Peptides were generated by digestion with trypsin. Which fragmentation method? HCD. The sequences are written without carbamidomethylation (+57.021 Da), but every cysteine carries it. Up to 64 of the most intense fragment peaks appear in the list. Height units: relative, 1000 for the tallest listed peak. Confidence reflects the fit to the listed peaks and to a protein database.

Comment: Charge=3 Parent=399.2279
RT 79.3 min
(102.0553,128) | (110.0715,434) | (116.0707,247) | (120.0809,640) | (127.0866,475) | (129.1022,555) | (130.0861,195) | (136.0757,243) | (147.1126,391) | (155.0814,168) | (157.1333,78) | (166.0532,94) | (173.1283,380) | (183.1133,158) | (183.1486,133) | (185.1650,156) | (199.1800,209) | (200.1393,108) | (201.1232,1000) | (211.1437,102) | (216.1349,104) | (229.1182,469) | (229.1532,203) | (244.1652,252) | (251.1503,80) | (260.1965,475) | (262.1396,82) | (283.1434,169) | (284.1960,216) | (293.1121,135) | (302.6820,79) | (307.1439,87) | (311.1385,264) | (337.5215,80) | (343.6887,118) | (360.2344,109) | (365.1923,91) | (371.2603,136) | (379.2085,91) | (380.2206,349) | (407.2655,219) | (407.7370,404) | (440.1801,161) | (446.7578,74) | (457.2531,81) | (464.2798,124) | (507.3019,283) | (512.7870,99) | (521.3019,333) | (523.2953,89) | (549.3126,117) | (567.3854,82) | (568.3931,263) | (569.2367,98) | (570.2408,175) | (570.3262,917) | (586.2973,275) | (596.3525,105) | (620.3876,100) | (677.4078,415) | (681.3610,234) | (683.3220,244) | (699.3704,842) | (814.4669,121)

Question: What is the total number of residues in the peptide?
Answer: 11 residues in total.

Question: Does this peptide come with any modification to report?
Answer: None to report.

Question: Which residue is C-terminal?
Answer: K (lysine).

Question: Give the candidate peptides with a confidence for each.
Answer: GPNLHGLFGRK (secure, 99%)

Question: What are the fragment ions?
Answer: y1 147.1126, y3 360.2344, y4 507.3019, y5 620.3876, y6 677.4078, y7 814.4669, y7^2 407.7370, y8^2 464.2798, y9^2 521.3019, y10^3 380.2206, b2 155.0814, y1-18 129.1022, y1-17 130.0861, y9-17^2 512.7870, a2 127.0866, internal NLH 365.1923, imm(H) 110.0715, imm(F) 120.0809